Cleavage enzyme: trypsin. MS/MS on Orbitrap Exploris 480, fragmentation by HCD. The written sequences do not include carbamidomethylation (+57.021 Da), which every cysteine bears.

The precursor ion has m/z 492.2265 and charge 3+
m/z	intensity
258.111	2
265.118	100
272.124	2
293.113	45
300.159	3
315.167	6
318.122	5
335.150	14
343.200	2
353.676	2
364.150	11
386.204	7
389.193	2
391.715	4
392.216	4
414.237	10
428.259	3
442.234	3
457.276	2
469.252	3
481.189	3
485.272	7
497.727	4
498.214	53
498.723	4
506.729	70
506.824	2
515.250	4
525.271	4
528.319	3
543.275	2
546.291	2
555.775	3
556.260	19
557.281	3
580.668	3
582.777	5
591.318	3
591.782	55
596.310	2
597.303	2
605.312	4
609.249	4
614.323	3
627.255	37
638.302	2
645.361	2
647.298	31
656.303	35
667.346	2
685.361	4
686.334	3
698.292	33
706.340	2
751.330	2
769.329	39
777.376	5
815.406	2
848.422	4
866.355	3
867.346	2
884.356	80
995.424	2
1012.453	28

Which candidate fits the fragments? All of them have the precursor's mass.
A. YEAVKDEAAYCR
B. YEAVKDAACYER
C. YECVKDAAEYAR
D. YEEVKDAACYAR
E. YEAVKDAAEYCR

E
Ion types: b and y; matched: 14 for A, 17 for B, 4 for C, 3 for D and 19 for E.

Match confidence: secure, 99%
Marked peaks: 265.118 [a2] | 272.124 [int(AAE)] | 293.113 [b2] | 315.167 [int(KDA)] | 318.122 [y2-17] | 335.150 [y2] | 343.200 [int(VKD)] | 353.676 [b6(2+)] | 364.150 [b3] | 386.204 [int(KDAA)] | 389.193 [b7(2+)] | 414.237 [int(AVKD)] | 481.189 [y3-17] | 497.727 [y8-18(2+)] | 498.214 [y3] | 506.729 [y8(2+)] | 556.260 [y9(2+)] | 582.777 [y10-18(2+)] | 591.318 [b5] | 591.782 [y10(2+)] | 609.249 [y4-18] | 627.255 [y4] | 647.298 [y11-18(2+)] | 656.303 [y11(2+)] | 698.292 [y5] | 706.340 [b6] | 769.329 [y6] | 777.376 [b7] | 848.422 [b8] | 884.356 [y7] | 995.424 [y8-17] | 1012.453 [y8]